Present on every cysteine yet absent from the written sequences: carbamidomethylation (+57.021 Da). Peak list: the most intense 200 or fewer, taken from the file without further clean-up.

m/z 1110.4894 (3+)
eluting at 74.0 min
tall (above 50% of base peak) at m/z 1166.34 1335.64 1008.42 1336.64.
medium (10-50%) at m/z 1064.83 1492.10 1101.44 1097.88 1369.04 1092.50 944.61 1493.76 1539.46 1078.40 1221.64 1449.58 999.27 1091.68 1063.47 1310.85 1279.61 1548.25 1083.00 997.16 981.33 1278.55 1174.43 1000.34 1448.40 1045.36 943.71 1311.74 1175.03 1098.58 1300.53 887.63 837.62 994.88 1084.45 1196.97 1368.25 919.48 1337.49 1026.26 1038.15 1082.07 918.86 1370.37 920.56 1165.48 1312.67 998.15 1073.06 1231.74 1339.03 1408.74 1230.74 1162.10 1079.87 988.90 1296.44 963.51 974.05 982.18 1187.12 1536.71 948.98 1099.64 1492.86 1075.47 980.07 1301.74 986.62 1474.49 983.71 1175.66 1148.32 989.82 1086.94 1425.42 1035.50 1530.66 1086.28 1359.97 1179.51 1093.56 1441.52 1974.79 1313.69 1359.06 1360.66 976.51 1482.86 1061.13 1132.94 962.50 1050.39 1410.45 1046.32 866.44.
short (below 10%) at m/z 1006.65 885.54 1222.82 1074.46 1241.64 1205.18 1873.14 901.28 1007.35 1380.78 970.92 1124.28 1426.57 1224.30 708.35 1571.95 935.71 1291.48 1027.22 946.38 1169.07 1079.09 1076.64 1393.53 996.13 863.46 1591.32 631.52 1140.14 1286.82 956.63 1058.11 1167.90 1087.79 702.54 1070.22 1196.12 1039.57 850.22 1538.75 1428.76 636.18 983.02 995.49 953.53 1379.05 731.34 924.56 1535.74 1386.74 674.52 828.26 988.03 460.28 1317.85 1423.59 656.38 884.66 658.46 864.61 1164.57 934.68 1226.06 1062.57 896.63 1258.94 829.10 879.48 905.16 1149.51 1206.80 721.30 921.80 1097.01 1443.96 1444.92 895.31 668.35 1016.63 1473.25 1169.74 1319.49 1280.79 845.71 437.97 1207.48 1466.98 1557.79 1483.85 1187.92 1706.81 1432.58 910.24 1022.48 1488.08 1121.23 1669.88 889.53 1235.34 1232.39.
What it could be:
1. ESESCDCLQGFQ[Deamidated]LTHSLGGGTGSGMGTLLISK at M+1	possible, 50%
2. ESESCDCLQ[Deamidated]GFQ[Deamidated]LTHSLGGGTGSGMGTLLISK	unlikely, 25%
3. none of these	unlikely, 25%
Deamidation and a 13C precursor both add about 1 Da.
Precursor neutral mass: 3328.446 Da (M+1 peak)
Peak labels for the leading candidate:
  460.28 y4
  674.52 y6 +TL
  731.34 y7 +G
  919.48 y9 +GM
  1006.65 y10 +S
  1063.47 y11 +G
  1164.57 y12 +T
  1221.64 y13 +G
  1278.55 y14 +G
  1335.64 y15 +G
  668.35 y15++
  1535.74 y17 +SL
  887.63 y19++ +TH
  1008.42 y21++ +Q[Deamidated]L
  1082.07 y22++ +F
  1175.03 y24++ +QG
  1369.04 y27++ +DCL
  981.33 b8
  1166.34 b10 +QG
  1083.00 b20++
  1162.10 b22++ +TG
  656.38 y6-H2O
  850.22 b7-H2O
  1148.32 b10-H2O
  1296.44 b11-NH3
  1425.42 b12-NH3
  1492.10 y29++ or b29++
  982.18 b8 13C
  1149.51 b10-H2O 13C
  1222.82 y13 13C
  1336.64 y15 13C
  1426.57 b12-NH3 13C

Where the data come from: Taxonomy: Mus musculus. Recorded for this sample: material: brain cortex; time: embryonic day 18. Protein digestion was performed with trypsin. Which instrument and fragmentation? Orbitrap Exploris 480 and CID. Fragment tolerance: 0.5 m/z.